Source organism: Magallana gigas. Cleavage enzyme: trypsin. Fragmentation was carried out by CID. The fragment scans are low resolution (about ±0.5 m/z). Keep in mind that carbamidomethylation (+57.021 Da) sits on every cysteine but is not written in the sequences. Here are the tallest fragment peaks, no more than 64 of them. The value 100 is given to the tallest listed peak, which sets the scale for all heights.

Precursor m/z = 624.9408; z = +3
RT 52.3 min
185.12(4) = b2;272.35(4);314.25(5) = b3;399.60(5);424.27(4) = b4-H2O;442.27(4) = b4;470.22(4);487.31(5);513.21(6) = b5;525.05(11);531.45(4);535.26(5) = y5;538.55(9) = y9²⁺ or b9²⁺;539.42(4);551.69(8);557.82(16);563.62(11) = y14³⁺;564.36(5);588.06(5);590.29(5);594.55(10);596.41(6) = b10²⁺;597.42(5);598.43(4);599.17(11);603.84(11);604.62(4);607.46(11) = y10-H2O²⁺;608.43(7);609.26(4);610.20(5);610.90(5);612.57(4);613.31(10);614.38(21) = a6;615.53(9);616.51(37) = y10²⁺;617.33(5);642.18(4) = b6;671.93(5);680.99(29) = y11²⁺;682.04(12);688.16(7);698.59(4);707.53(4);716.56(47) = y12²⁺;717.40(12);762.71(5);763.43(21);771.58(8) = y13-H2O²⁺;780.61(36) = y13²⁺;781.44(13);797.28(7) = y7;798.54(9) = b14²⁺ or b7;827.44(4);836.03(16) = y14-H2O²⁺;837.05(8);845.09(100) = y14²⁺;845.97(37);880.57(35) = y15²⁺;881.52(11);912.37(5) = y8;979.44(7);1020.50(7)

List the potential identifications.
LAEQAERYDDM[+15.9949]ADAMK
Posterior probability: 0.95

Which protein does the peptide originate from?
14-3-3 protein zeta (CGI_10014966, K1P9N7), residues 14 to 29.

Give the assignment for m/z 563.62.
m/z 563.62 is due to y14³⁺, that is, the last 14 residues (EQAERYDDMADAMK), charge 3+.